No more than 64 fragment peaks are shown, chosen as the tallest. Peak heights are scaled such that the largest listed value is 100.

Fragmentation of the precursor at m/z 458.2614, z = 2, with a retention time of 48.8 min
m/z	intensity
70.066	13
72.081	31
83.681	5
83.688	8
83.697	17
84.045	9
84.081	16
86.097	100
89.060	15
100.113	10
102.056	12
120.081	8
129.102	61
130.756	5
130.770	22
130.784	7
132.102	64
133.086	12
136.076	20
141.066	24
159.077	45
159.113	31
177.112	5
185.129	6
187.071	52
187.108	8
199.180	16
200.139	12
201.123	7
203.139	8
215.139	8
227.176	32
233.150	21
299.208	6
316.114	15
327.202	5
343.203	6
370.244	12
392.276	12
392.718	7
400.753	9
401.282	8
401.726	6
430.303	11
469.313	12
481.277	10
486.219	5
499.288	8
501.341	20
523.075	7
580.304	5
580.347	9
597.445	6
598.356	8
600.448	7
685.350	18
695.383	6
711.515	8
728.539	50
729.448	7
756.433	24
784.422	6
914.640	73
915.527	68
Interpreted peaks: y1 +L 132.102, y4 +KAV 430.303, y5 +A 501.341, y7 +EV 729.448, b2 +GE 187.071, b3 +E 316.114, b5 +VA 486.219, b7 +KA 685.350, b8 +V 784.422, b8^2 392.718, a2 159.077, int VAK 299.208, int VAKA 370.244, immonium V 72.081, immonium E-H2O 84.045, immonium K-NH3 84.081, immonium L/I 86.097, immonium E 102.056
Proposed sequence: GEEVAKAVL
Est. probability: 0.99
Alternatives: none close
Chemical formula: C40H70N10O14; Monoisotopic mass: 914.5073 Da; Intensity explained: 37%; Bonds covered: 6 of 8; Protein match: Band 4.1-like protein 3 (EPB41L3, Q9Y2J2); Observed mass: 914.508 Da

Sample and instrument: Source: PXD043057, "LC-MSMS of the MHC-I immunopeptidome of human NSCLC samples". Taxonomy: Homo sapiens. The sample: material: lung tumor tissue; clinical group: non-small cell lung carcinoma; extract: MHC class I immunoprecipitation (W6/32), eluted peptides. Peptides analyzed as is, no protease digest. Instrument | orbitrap.